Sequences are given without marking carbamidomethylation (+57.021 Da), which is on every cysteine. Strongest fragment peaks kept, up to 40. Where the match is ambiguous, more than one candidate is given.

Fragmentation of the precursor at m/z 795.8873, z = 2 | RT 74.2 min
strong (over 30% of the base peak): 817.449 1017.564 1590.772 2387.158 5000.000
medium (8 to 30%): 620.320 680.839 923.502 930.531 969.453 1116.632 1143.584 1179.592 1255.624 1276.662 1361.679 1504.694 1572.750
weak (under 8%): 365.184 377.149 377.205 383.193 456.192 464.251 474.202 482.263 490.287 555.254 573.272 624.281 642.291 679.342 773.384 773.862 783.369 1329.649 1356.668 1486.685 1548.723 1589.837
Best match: FNDAGYYNWLLSK
Posterior probability: 90%
Explained intensity: 5%; Cleavages seen: 4 of 12; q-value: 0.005; Neutral mass: 1589.760 Da; Stretches of unproven order: F1-N2, G5-Y6, Y7-K13
Matched peaks: 377.15 b3; 923.50 y7; 1143.58 y9; 1329.65 y11
Looks chimeric with: ELACVSLPVMITEK (2+), giving 377.21 y3; 474.20 b4; 490.29 y4; 573.27 b5; 773.38 b7; 817.45 y7; 930.53 y8; 1017.56 y9; 1116.63 y10; 1276.66 y11

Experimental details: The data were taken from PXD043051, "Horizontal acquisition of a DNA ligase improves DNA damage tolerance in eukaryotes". The sample was obtained from Adineta vaga. Experimental condition: material: whole animal soluble protein extract. The sample was digested using trypsin. Measurements were performed with timsTOF Pro as the instrument.